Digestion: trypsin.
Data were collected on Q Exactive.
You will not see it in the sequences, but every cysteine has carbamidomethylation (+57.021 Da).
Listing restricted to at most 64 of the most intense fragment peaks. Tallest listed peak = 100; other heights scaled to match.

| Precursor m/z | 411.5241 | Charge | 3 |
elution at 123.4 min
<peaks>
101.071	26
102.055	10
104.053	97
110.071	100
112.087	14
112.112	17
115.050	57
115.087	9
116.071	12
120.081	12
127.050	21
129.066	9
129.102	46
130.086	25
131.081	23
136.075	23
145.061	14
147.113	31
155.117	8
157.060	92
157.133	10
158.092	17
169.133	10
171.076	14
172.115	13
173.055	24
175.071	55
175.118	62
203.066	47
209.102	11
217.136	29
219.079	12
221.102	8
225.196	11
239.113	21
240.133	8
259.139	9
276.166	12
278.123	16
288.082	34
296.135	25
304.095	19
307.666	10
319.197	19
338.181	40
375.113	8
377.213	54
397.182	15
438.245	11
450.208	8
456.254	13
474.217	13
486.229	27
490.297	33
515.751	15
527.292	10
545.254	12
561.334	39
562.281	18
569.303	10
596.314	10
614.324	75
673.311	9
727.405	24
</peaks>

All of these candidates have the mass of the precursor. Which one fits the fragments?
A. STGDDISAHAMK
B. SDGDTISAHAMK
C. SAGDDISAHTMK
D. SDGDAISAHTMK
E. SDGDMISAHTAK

E (SDGDMISAHTAK). b and y ions that find a matching peak: 1 for A, 4 for B, 1 for C, 4 for D and 10 for E.

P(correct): 99%
Fragment ions: 104.053 is M immonium | 110.071 is H immonium | 129.102 is y1-H2O | 130.086 is y1-NH3 | 147.113 is y1 | 175.071 is a2 | 203.066 is b2 | 278.123 is int(SAH-H2O) | 288.082 is int(DGD) | 296.135 is int(SAH) | 304.095 is int(GDM) | 307.666 is y6++ | 319.197 is y3 | 375.113 is b4 | 397.182 is int(SAHT) | 438.245 is y4-H2O | 456.254 is y4 | 515.751 is y10++ | 527.292 is y5 | 596.314 is y6-H2O | 614.324 is y6 | 727.405 is y7